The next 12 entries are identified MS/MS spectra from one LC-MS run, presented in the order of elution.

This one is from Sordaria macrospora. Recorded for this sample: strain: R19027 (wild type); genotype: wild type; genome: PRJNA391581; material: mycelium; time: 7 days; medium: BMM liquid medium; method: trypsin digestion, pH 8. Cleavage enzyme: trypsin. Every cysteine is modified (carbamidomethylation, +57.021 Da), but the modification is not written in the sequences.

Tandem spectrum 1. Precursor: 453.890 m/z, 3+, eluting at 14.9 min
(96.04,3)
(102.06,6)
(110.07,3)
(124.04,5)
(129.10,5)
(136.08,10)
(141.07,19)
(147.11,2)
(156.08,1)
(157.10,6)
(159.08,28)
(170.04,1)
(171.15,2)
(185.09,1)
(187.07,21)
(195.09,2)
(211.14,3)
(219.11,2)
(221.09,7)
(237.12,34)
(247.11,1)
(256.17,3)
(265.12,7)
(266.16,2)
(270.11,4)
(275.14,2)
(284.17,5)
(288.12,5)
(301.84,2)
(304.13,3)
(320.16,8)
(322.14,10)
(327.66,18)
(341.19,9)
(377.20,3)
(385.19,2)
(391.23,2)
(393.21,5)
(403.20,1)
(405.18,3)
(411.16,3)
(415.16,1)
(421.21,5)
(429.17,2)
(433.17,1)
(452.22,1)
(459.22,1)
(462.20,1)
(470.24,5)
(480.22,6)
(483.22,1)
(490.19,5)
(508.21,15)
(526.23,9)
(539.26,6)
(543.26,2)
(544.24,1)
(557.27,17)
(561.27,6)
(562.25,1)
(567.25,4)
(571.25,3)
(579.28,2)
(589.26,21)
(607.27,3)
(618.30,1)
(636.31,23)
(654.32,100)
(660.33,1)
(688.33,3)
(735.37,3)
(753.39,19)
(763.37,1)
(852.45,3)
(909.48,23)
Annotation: 147.11 (y1+), 284.17 (y2+), 341.19 (y3+), 470.24 (y4+), 557.27 (y5+), 654.32 (y6+), 327.66 (y6++), 753.39 (y7+), 377.20 (y7++), 852.45 (y8+), 909.48 (y9+), 187.07 (b2+), 288.12 (b3+), 607.27 (b6+), 129.10 (y1-H2O+), 266.16 (y2-H2O+), 452.22 (y4-H2O+), 539.26 (y5-H2O+), 636.31 (y6-H2O+), 735.37 (y7-H2O+), 270.11 (b3-H2O+), 433.17 (b4-H2O+), 490.19 (b5-H2O+), 589.26 (b6-H2O+), 688.33 (b7-H2O+), 159.08 (a2+), 579.28 (a6+), 157.10 (GV internal), 185.09 (PS internal), 195.09 (GH internal), 221.09 (YG internal), 237.12 (TY-CO internal), 247.11 (TY-H2O internal), 256.17 (GVV internal), 265.12 (TY internal), 304.13 (TYG-H2O internal), 320.16 (YGV internal), 322.14 (TYG internal), 411.16 (SEGH internal), 421.21 (TYGV internal), 508.21 (PSEGH internal), 102.06 (Imm-E), 110.07 (Imm-H), 136.08 (Imm-Y)
Candidates, best first:
1) GETYGVVPSEGHK (99%)
Elemental formula: C59H90N16O21
Bonds covered: 11 of 12

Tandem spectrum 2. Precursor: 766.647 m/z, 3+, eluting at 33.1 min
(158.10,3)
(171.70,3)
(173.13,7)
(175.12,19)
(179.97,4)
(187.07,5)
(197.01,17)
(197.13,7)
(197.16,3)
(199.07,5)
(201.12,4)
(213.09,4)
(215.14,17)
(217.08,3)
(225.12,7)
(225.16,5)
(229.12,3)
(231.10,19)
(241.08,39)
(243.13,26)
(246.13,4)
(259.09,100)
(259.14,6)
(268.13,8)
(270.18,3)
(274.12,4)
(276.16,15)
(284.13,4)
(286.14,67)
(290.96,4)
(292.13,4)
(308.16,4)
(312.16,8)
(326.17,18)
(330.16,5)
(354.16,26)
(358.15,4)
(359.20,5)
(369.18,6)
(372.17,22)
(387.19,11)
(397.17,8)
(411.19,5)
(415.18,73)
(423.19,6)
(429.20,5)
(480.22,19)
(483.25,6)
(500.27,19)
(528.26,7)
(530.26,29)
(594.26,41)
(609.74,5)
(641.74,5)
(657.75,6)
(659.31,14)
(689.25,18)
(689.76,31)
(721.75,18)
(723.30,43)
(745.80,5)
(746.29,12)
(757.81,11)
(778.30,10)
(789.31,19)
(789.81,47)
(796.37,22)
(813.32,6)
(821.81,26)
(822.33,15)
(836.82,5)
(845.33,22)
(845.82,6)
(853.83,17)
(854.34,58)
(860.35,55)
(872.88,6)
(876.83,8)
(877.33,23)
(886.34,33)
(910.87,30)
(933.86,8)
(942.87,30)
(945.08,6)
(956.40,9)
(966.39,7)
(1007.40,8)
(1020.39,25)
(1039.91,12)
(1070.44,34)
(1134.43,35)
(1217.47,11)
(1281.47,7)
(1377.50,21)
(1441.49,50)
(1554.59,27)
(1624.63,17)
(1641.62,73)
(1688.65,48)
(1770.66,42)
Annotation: 175.12 (y1+), 276.16 (y2+), 480.22 (y4+), 594.26 (y5+), 723.30 (y6+), 1020.39 (y8+), 1134.43 (y9+), 1281.47 (y10+), 1441.49 (y11+), 1554.59 (y12+), 1641.62 (y13+), 1770.66 (y14+), 286.14 (b3+), 415.18 (b4+), 528.26 (b5+), 259.14 (y2-NH3+), 359.20 (y3-CH4SO+), 530.26 (y5-CH4SO+), 659.31 (y6-CH4SO+), 796.37 (y7-CH4SO+), 956.40 (y8-CH4SO+), 1070.44 (y9-CH4SO+), 1377.50 (y11-CH4SO+), 876.83 (y14-H2O++), 877.33 (y14-NH3++), 933.86 (y15-NH3++), 268.13 (b3-H2O+), 397.17 (b4-H2O+), 387.19 (a4+), 312.16 (IES-H2O internal), 330.16 (IES internal), 354.16 (EEI-H2O internal), 372.17 (EEI internal)
Candidates, best first:
1) GVEEIESLCM[+15.9949]NCHENGM[+15.9949]TR (99%)
Elemental formula: C88H144N28O36S4
Bonds covered: 14 of 18

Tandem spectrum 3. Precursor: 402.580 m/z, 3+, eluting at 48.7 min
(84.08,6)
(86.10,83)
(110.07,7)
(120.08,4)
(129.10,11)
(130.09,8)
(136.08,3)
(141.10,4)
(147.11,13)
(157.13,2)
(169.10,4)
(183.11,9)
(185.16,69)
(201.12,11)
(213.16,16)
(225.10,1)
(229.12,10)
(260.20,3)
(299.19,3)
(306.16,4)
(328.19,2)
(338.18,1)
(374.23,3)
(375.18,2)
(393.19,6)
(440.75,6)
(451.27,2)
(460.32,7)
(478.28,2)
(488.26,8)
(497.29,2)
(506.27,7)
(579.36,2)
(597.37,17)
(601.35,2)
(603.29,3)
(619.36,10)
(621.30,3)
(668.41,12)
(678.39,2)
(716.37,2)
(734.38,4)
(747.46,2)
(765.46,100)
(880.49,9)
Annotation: 147.11 (y1+), 260.20 (y2+), 460.32 (y4+), 597.37 (y5+), 299.19 (y5++), 668.41 (y6+), 765.46 (y7+), 880.49 (y8+), 440.75 (y8++), 497.29 (y9++), 213.16 (b2+), 129.10 (y1-H2O+), 130.09 (y1-NH3+), 579.36 (y5-H2O+), 747.46 (y7-H2O+), 374.23 (y7-H2O++), 185.16 (a2+), 141.10 (PA-CO internal), 169.10 (PA internal), 183.11 (SI-H2O internal), 201.12 (SI internal), 225.10 (HS internal), 229.12 (LD internal), 306.16 (PAH internal), 328.19 (VLD internal), 338.18 (HSI internal), 393.19 (PAHS internal), 451.27 (HSIL internal), 506.27 (PAHSI internal), 619.36 (PAHSIL internal), 84.08 (Imm-K-NH3), 86.10 (Imm-L/I), 110.07 (Imm-H)
Candidates, best first:
1) LVLDPAHSILK (99%)
Elemental formula: C56H96N14O15
Bonds covered: 8 of 10

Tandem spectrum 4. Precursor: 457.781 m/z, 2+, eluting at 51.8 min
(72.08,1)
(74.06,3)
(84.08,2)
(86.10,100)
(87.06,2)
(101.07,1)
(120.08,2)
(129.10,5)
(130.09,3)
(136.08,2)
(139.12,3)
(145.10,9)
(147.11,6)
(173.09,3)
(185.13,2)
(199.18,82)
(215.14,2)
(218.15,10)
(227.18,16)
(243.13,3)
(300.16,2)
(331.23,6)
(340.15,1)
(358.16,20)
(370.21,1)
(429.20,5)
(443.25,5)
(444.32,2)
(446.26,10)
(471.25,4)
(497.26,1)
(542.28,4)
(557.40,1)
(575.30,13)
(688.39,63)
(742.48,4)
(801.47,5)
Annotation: 147.11 (y1+), 218.15 (y2+), 331.23 (y3+), 446.26 (y4+), 575.30 (y5+), 688.39 (y6+), 801.47 (y7+), 227.18 (b2+), 129.10 (y1-H2O+), 130.09 (y1-NH3+), 199.18 (a2+), 185.13 (LA internal), 215.14 (LE-CO internal), 243.13 (LE internal), 300.16 (DLA internal), 340.15 (LED-H2O internal), 358.16 (LED internal), 429.20 (EDLA internal), 471.25 (ILED internal), 84.08 (Imm-K-NH3), 86.10 (Imm-L/I)
Candidates, best first:
1) LILEDLAK (99%)
Elemental formula: C42H75N9O13
Bonds covered: 7 of 7

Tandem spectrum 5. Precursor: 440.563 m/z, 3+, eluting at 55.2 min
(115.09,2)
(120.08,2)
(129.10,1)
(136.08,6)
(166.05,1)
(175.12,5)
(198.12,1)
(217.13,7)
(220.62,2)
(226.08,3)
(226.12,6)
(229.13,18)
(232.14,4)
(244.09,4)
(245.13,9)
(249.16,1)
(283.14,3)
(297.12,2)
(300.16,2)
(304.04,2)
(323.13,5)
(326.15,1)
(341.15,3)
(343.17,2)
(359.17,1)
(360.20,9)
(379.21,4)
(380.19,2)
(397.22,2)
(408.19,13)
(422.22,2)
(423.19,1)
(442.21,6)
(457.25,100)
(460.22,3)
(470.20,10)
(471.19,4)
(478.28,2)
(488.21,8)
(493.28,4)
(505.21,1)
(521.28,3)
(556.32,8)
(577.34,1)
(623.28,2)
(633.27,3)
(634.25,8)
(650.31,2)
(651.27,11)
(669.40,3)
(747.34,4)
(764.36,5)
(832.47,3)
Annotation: 175.12 (y1+), 232.14 (y2+), 360.20 (y3+), 457.25 (y4+), 229.13 (y4++), 556.32 (y5+), 669.40 (y6+), 832.47 (y7+), 244.09 (b2+), 488.21 (b4+), 651.27 (b5+), 764.36 (b6+), 343.17 (y3-NH3+), 220.62 (y4-NH3++), 226.08 (b2-H2O+), 323.13 (b3-H2O+), 470.20 (b4-H2O+), 471.19 (b4-NH3+), 633.27 (b5-H2O+), 634.25 (b5-NH3+), 747.34 (b6-NH3+), 460.22 (a4+), 623.28 (a5+), 198.12 (PQ-CO internal), 217.13 (PF-CO internal), 226.12 (PQ internal), 245.13 (PF internal), 283.14 (PQG internal), 359.17 (NPF internal), 408.19 (PFY internal), 521.28 (PFYI internal), 120.08 (Imm-F), 136.08 (Imm-Y)
Candidates, best first:
1) ENPFYIVPQGR (99%)
Elemental formula: C61H90N16O17
Bonds covered: 8 of 10

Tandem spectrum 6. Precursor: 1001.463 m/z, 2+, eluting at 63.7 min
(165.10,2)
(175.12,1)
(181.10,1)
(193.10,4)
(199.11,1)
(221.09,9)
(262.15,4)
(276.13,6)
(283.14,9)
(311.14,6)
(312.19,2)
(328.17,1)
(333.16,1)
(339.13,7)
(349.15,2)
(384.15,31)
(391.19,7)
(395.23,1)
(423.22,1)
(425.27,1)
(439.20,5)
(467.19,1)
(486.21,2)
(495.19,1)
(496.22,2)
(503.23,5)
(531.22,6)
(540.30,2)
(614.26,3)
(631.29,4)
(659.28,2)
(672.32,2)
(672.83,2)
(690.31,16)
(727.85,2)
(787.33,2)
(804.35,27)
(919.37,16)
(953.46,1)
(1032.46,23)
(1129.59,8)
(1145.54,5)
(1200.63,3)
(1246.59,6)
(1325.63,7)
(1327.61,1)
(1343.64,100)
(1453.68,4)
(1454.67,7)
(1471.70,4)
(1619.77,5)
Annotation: 175.12 (y1+), 262.15 (y2+), 391.19 (y3+), 690.31 (y6+), 804.35 (y7+), 919.37 (y8+), 1032.46 (y9+), 1145.54 (y10+), 1246.59 (y11+), 1343.64 (y12+), 672.32 (y12++), 1471.70 (y13+), 221.09 (b2+), 384.15 (b3+), 531.22 (b4+), 659.28 (b5+), 787.33 (y7-NH3+), 1325.63 (y12-H2O+), 1453.68 (y13-H2O+), 1454.67 (y13-NH3+), 193.10 (a2+), 503.23 (a4+), 631.29 (a5+), 181.10 (PT-H2O internal), 199.11 (PT internal), 276.13 (FQ internal), 283.14 (YF-CO internal), 311.14 (YF internal), 312.19 (PTI internal), 439.20 (YFQ internal), 540.30 (PTIID internal)
Candidates, best first:
1) GYYFQPTIIDNPSDESR (99%)
Elemental formula: C89H128N22O31
Bonds covered: 13 of 16

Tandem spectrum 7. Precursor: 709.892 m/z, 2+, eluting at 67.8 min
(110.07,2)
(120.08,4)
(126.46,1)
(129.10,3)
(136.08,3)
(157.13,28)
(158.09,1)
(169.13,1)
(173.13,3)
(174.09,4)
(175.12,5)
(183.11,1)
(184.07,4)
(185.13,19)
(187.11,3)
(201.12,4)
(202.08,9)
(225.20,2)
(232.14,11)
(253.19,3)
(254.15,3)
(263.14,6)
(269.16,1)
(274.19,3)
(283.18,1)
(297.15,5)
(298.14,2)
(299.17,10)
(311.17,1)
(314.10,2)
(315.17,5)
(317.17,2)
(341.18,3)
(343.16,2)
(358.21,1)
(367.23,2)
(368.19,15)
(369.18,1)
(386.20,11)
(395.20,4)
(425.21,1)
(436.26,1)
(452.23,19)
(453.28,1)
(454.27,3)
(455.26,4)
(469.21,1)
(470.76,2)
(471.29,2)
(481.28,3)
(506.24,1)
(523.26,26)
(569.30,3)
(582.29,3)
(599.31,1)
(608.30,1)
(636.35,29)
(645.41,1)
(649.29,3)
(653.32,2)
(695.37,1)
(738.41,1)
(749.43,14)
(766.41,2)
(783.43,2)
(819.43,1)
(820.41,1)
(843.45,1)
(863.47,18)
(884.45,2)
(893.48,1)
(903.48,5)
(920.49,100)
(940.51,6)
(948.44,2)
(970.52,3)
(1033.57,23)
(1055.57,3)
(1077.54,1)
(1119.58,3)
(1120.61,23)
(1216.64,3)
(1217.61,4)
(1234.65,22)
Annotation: 175.12 (y1+), 232.14 (y2+), 395.20 (y3+), 452.23 (y4+), 523.26 (y5+), 636.35 (y6+), 749.43 (y7+), 863.47 (y8+), 920.49 (y9+), 1033.57 (y10+), 1120.61 (y11+), 1234.65 (y12+), 185.13 (b2+), 299.17 (b3+), 386.20 (b4+), 783.43 (b8+), 158.09 (y1-NH3+), 506.24 (y5-NH3+), 903.48 (y9-NH3+), 1216.64 (y12-H2O+), 368.19 (b4-H2O+), 369.18 (b4-NH3+), 481.28 (b5-H2O+), 653.32 (b7-NH3+), 766.41 (b8-NH3+), 157.13 (a2+), 358.21 (a4+), 173.13 (SL-CO internal), 174.09 (NS-CO internal), 183.11 (SL-H2O internal), 184.07 (NS-H2O internal), 201.12 (SL internal), 202.08 (NS internal), 297.15 (INS-H2O internal), 315.17 (INS internal), 136.08 (Imm-Y)
Candidates, best first:
1) AINSLGNLLAGYGR (99%)
Elemental formula: C62H103N19O19
Bonds covered: 12 of 13

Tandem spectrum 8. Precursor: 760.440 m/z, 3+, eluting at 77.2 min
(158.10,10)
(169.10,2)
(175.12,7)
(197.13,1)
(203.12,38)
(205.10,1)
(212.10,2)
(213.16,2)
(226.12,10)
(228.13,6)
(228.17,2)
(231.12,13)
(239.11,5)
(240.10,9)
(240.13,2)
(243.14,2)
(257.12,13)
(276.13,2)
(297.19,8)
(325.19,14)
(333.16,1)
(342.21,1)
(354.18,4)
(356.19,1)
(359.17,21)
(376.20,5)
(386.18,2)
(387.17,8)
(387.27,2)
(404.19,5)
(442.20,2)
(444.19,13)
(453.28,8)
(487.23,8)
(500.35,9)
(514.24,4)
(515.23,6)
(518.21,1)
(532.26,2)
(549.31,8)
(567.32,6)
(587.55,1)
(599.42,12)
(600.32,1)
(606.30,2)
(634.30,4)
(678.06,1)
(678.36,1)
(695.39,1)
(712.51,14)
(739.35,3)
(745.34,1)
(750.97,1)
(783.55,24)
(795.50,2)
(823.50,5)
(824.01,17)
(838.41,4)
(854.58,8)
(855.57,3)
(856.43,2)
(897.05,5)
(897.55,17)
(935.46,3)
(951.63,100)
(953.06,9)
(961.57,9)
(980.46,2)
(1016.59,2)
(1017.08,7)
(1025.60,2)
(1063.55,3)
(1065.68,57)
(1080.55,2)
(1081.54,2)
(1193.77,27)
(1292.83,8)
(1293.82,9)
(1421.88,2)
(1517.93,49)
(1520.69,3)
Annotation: 175.12 (y1+), 387.27 (y3+), 500.35 (y4+), 599.42 (y5+), 712.51 (y6+), 783.55 (y7+), 854.58 (y8+), 951.63 (y9+), 1065.68 (y10+), 1193.77 (y11+), 1292.83 (y12+), 1517.93 (y15+), 823.50 (y17++), 897.05 (y18++), 231.12 (b2+), 359.17 (b3+), 487.23 (b4+), 634.30 (b5+), 750.97 (y15-NH3++), 1016.59 (y20-NH3++), 745.34 (b7-NH3+), 203.12 (a2+), 606.30 (a5+), 169.10 (AP internal), 205.10 (FG internal), 212.10 (NP internal), 213.16 (LV internal), 226.12 (GAP internal), 228.13 (VQ internal), 228.17 (VK internal), 240.13 (PAA internal), 243.14 (KN internal), 257.12 (QQ internal), 276.13 (QF internal), 325.19 (PGAV internal), 342.21 (VKN internal), 354.18 (NPAA internal), 356.19 (VQQ internal), 404.19 (QQF internal), 453.28 (PGAVK internal), 567.32 (PGAVKN internal), 1293.82 (y12+ isotope)
Candidates, best first:
1) MVQQFGAPGAVKNPAALVLLVR (99%)
Elemental formula: C104H175N29O26S
Bonds covered: 16 of 21

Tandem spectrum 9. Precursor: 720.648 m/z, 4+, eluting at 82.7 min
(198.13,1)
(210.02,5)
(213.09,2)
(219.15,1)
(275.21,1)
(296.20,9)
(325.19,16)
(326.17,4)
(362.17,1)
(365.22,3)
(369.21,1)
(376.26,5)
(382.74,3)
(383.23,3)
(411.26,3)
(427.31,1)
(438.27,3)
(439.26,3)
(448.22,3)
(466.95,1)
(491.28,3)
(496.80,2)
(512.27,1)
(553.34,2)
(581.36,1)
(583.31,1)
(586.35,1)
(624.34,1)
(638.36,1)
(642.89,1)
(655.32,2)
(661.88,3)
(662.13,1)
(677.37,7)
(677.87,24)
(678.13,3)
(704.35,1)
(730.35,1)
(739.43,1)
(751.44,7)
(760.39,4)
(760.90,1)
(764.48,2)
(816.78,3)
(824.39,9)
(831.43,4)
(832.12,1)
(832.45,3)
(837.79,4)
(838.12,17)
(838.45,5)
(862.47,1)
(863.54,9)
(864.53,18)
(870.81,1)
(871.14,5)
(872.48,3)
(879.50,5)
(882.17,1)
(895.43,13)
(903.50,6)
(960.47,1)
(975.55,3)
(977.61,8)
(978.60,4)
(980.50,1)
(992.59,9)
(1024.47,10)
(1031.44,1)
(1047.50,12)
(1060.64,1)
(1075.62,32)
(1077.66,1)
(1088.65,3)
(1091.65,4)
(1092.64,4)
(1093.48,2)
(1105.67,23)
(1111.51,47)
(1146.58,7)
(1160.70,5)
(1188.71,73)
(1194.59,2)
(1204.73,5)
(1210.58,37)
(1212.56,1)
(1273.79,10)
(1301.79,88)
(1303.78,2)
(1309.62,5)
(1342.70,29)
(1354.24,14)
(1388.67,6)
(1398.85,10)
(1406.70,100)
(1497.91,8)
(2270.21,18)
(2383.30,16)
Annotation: 275.21 (y2+), 376.26 (y3+), 491.28 (y4+), 677.37 (y5+), 824.39 (y6+), 895.43 (y7+), 448.22 (y7++), 1024.47 (y8+), 1111.51 (y9+), 1210.58 (y10+), 1309.62 (y11+), 655.32 (y11++), 1406.70 (y12+), 760.39 (y13++), 583.31 (y15+++), 2270.21 (y20+), 2383.30 (y21+), 837.79 (y22+++), 870.81 (y23+++), 1354.24 (y24++), 369.21 (b4+), 960.47 (y8-CH4SO+), 1047.50 (y9-CH4SO+), 1093.48 (y9-H2O+), 1146.58 (y10-CH4SO+), 1342.70 (y12-CH4SO+), 1388.67 (y12-H2O+), 296.20 (PVV internal), 325.19 (PVQ internal), 438.27 (PVQL internal), 439.26 (PDLI internal), 512.27 (PVVSE internal)
Candidates, best first:
1) TAPVQLGLRVPDLIPVVSEAM[+15.9949]WDTKK (99%)
Elemental formula: C130H215N33O38S
Bonds covered: 18 of 25

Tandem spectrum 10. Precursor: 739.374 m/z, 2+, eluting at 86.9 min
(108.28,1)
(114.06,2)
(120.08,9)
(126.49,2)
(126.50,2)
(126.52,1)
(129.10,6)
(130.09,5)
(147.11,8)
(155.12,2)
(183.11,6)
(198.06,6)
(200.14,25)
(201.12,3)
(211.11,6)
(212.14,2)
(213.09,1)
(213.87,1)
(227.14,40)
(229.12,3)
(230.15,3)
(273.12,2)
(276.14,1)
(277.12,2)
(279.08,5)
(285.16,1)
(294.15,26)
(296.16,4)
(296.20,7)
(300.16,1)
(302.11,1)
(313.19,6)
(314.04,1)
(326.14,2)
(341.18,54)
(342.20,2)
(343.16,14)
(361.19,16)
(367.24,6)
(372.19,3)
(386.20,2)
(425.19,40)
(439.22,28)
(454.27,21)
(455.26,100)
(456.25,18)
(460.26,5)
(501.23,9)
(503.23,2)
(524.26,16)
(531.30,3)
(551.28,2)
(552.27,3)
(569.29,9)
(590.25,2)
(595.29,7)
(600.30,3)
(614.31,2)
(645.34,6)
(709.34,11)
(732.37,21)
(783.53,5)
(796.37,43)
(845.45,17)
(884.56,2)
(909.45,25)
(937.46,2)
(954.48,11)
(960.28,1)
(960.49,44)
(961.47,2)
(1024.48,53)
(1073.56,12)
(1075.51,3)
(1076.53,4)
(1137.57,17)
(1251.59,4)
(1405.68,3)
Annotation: 147.11 (y1+), 294.15 (y2+), 425.19 (y3+), 524.26 (y4+), 595.29 (y5+), 709.34 (y6+), 796.37 (y7+), 909.45 (y8+), 1024.48 (y9+), 1137.57 (y10+), 1251.59 (y11+), 114.06 (b1+), 227.14 (b2+), 341.18 (b3+), 454.27 (b4+), 569.29 (b5+), 954.48 (b9+), 129.10 (y1-H2O+), 130.09 (y1-NH3+), 230.15 (y2-CH4SO+), 276.14 (y2-H2O+), 277.12 (y2-NH3+), 361.19 (y3-CH4SO+), 460.26 (y4-CH4SO+), 531.30 (y5-CH4SO+), 645.34 (y6-CH4SO+), 732.37 (y7-CH4SO+), 845.45 (y8-CH4SO+), 960.49 (y9-CH4SO+), 1073.56 (y10-CH4SO+), 551.28 (b5-H2O+), 552.27 (b5-NH3+), 937.46 (b9-NH3+), 313.19 (a3+), 183.11 (LS-H2O internal), 201.12 (LS internal), 229.12 (LD internal), 273.12 (SNA internal), 279.08 (MM[+15.9949] internal), 285.16 (NAV internal), 342.20 (LDL internal), 343.16 (NLD internal), 372.19 (SNAV internal), 386.20 (LSNA internal), 456.25 (LNLD internal)
Candidates, best first:
1) [+42.0106]-ALNLDLSNAVMM[+15.9949]K (99%)
Elemental formula: C62H108N16O21S2
Bonds covered: 12 of 12

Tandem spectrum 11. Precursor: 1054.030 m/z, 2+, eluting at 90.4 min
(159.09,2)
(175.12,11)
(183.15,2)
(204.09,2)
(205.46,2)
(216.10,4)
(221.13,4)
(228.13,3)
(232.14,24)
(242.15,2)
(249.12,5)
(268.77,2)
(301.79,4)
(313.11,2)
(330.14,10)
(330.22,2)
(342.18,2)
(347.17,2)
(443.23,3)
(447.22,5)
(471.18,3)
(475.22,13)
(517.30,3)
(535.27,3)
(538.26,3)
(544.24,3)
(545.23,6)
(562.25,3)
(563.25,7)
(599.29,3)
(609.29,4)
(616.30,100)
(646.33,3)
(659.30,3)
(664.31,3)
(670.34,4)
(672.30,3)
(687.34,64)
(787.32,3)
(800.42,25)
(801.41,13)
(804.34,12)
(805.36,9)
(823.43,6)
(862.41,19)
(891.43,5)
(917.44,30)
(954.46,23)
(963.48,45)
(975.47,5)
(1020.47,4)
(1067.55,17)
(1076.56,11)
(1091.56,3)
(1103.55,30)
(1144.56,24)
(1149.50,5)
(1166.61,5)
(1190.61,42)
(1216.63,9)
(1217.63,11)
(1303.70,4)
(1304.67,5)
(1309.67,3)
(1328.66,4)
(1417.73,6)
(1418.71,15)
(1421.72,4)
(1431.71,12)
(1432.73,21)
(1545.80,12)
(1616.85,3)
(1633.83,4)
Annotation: 175.12 (y1+), 232.14 (y2+), 347.17 (y3+), 616.30 (y6+), 687.34 (y7+), 800.42 (y8+), 963.48 (y9+), 1076.56 (y10+), 1190.61 (y11+), 1303.70 (y12+), 1417.73 (y13+), 1545.80 (y14+), 475.22 (b4+), 562.25 (b5+), 804.34 (b7+), 917.44 (b8+), 1144.56 (b10+), 330.14 (y3-NH3+), 544.24 (b5-H2O+), 672.30 (b6-H2O+), 787.32 (b7-NH3+), 447.22 (a4+), 216.10 (SQ internal), 228.13 (NI internal), 342.18 (NIN internal)
Candidates, best first:
1) [-17.0265]-QSLYSQNINLYLAPTADGR (99%)
Elemental formula: C93H143N25O31
Bonds covered: 13 of 18
Probably co-isolated: TFENALSQLGALSEELQEK, charge 2, m/z 1054.04; its peaks: 249.12 (b2+), 517.30 (y4+), 563.25 (b5+), 862.41 (y7+), 1103.55 (y10+)

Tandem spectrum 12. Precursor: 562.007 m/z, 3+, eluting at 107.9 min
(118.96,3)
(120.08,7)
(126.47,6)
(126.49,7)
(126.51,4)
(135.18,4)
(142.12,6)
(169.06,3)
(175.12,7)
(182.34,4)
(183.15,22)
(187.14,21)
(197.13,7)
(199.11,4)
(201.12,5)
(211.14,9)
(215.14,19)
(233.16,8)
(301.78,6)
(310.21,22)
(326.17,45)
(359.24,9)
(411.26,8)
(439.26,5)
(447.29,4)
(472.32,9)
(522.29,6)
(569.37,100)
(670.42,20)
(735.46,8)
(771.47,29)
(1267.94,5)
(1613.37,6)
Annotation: 175.12 (y1+), 359.24 (y3+), 472.32 (y4+), 569.37 (y5+), 670.42 (y6+), 771.47 (y7+), 215.14 (b2+), 197.13 (b2-H2O+), 310.21 (b3-H2O+), 187.14 (a2+), 183.15 (PL-CO internal), 199.11 (TP internal), 211.14 (PL internal), 326.17 (PLD internal), 439.26 (PLDI internal), 120.08 (Imm-F)
Candidates, best first:
1) LTLFPLDITTPLALR (99%)
Elemental formula: C80H134N18O21
Bonds covered: 7 of 14